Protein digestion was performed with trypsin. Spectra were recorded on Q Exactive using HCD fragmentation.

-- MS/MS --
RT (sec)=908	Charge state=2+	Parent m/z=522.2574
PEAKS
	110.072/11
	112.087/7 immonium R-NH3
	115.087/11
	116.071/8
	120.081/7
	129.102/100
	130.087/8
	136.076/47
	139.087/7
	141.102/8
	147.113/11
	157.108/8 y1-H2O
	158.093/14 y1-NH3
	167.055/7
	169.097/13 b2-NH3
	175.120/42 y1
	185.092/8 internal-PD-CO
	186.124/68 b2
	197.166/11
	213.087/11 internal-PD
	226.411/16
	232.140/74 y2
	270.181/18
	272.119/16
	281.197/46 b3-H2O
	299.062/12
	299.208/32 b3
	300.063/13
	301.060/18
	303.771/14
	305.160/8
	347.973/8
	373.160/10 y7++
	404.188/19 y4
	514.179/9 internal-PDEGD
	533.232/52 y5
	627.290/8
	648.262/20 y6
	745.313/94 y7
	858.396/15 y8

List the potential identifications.
GKLPDEGDGR
Estimated probability: 0.99
Alternatives: n/a

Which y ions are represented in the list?
y1, y2, y4, y5, y6, y7 and y8.